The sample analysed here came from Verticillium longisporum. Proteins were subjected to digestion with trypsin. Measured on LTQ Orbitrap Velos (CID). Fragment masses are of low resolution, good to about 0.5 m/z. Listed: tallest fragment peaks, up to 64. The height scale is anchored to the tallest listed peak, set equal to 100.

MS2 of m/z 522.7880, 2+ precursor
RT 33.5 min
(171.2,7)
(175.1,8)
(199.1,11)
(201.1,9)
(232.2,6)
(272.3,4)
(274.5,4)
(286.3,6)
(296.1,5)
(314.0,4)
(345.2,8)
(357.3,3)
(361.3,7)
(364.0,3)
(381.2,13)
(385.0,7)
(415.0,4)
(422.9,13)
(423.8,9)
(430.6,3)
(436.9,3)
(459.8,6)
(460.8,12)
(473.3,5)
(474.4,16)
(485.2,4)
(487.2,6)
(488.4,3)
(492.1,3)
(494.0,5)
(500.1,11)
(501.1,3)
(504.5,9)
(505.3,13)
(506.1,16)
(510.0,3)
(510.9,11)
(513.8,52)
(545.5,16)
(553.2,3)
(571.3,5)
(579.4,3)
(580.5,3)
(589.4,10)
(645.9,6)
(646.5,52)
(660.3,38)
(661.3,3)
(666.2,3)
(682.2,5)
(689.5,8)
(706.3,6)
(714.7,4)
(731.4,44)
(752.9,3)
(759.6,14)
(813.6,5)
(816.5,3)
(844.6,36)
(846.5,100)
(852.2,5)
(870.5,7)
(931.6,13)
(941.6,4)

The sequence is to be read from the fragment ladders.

The precursor, m/z 522.7880 with charge state 2+, has neutral mass 1043.561 Da.

The y-ion series, read from the C-terminus, with a start of 19.018 (water plus a proton):
y1 175.1: +156.1 = R
y3 345.2: +170.1 = maybe A + V, or G + L/I; order not shown
y4 474.4: +129.2 = E
y5 545.5: +71.1 = A
y6 660.3: +114.8 = D
y7 731.4: +71.1 = A
y8 844.6: +113.2 = L/I
y9 931.6: +87.0 = S
Subtract the last y ion from the whole peptide (MH+): 113.0 = L/I

b-ion ladder, read starting at the N-terminus, from a single proton (1.007):
b2 201.1: +200.1 = maybe A + E, or L/I + S, or T + V; order not shown
b? 500.1: +299.0 = maybe L/I + W; order not shown
b? 571.3: +71.2 = A
b? 870.5: +299.2 = maybe L/I + W; order not shown
Spacing between the final b ion and MH+ minus water: 156.1 = R

These singly charged ions give only part of the sequence: LSLADAE<gap 170.1>R. I and L are not distinguished.

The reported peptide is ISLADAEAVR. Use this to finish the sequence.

170.1 = AV (calculated 170.106)
Whole peptide: calculated 1043.561 Da, measured 1043.561.

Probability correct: 99%
Fragment assignments: y1 175.1, y3 345.2, y4 474.4, y5 545.5, y6 660.3, y7 731.4, y8 844.6, y8^2 422.9, y9 931.6, b2 201.1, b5 500.1, b6 571.3, b9 870.5, a3 286.3, precursor-18^2 513.8, b5 M+1 501.1, y6 M+1 661.3